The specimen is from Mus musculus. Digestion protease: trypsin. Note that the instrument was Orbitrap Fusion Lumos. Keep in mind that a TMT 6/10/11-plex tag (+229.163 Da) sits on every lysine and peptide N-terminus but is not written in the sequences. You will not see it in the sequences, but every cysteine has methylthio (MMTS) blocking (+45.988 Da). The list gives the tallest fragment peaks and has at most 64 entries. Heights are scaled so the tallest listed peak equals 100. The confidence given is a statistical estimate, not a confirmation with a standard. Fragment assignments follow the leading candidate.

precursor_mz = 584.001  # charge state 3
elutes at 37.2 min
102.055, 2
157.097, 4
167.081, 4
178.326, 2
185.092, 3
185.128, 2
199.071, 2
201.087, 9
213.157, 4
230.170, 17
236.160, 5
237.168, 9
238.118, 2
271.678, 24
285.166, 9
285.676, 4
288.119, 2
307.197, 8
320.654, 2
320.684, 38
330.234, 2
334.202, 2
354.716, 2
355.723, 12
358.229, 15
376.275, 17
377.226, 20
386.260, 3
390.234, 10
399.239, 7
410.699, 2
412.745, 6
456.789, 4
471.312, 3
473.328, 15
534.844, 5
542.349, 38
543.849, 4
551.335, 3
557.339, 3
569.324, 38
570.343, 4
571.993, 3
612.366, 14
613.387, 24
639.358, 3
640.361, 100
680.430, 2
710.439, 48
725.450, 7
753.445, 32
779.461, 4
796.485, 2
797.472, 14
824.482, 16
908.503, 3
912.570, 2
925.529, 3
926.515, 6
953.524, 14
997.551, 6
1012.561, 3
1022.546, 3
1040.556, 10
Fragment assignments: immonium E 102.06; SP-CO internal 157.10; S[-18.0106]P internal 167.08; SP internal 185.09; AL internal 185.13; AE internal 201.09; intact tag 230.17; y(2) 2+ 237.17; PAS[-18.0106] internal 238.12; y(3) 2+ 271.68; AES internal 288.12; y(4) 2+ 307.20; a(2) 330.23; y(5) 2+ 355.72; b(2) 358.23; y(1) 376.28; y(6)-H2O 2+ 390.23; y(6) 2+ 399.24; y(2) 473.33; y(3) 542.35; b(4) 569.32; a(5) 612.37; y(4) 613.39; y(11)-H2O 2+ 639.36; b(5) 640.36; y(5) 710.44; a(6) 725.45; b(6) 753.45; y(6)-H2O 779.46; a(7) 796.49; y(6) 797.47; b(7) 824.48; y(7)-H2O 908.50; a(8) 925.53; y(7) 926.52; b(8) 953.52; y(8) 997.55; a(9) 1012.56; b(9)-H2O 1022.55; b(9) 1040.56
ID: GAPNALAESPAS[-18.0106]PK 0.90
PTMs: dehydration on S12; Chemical formula: C72[13C]8H130N18[15N]2O23; Calculated mass: 1748.9827 Da; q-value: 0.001; Source protein: Nascent polypeptide-associated complex subunit alpha, muscle-specific form (Naca, P70670); Location: 1274-1287; Taxon: Mus musculus; Neutral mass: 1748.981 Da; Stretches of unproven order: G1-A2, P3-N4